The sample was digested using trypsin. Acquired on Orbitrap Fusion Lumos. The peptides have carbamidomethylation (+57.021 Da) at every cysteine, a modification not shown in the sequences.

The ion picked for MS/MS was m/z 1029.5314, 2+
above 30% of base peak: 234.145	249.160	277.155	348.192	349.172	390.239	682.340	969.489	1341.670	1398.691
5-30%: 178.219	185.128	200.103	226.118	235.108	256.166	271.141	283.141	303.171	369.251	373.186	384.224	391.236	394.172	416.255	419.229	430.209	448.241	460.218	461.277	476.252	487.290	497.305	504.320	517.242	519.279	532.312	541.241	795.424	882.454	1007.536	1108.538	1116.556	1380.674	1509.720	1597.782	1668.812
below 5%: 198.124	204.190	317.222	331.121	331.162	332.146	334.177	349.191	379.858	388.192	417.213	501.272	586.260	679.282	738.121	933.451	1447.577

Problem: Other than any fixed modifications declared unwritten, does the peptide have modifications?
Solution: None.

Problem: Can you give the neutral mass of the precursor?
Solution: Computed: 2057.048 Da. Method: (m/z − 1.00728) × 2.

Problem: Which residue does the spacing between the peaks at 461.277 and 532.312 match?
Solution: Gap 71.035: alanine (A), residue mass 71.037.

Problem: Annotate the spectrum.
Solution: [(234.145, "y2"), (349.172, "y3"), (448.241, "y4"), (519.279, "y5"), (682.340, "y6"), (795.424, "y7"), (882.454, "y8"), (969.489, "y9"), (1116.556, "y10"), (1341.670, "y12"), (1398.691, "y13"), (1597.782, "y15"), (1668.812, "y16"), (277.155, "b2"), (390.239, "b3"), (461.277, "b4"), (532.312, "b5"), (331.162, "y3-H2O"), (332.146, "y3-NH3"), (501.272, "y5-H2O"), (1380.674, "y13-H2O"), (1509.720, "y14-NH3"), (249.160, "a2"), (504.320, "a5"), (185.128, "int(LA)"), (198.124, "int(PQ-CO)"), (200.103, "int(AQ)"), (226.118, "int(PQ)"), (235.108, "int(FS)"), (256.166, "int(LAA)"), (271.141, "int(AAQ)"), (283.141, "int(QGP)"), (334.177, "int(YAV)"), (348.192, "int(YLA)"), (373.186, "int(PQF)"), (384.224, "int(LAAQ)"), (419.229, "int(YLAA)"), (430.209, "int(GPQF)"), (460.218, "int(PQFS)")]

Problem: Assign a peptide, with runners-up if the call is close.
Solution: IYLAAQGPQFSSIYAVDSK
Confidence: 99%

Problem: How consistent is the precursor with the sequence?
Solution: The computed m/z is 1029.5308; the error is therefore +0.6 ppm.

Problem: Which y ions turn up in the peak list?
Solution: y2, y3, y4, y5, y6, y7, y8, y9, y10, y12, y13, y15 and y16.

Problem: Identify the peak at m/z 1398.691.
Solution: The ion y13 gives the peak at m/z 1398.691; it corresponds to the last 13 residues (GPQFSSIYAVDSK), charge 1+.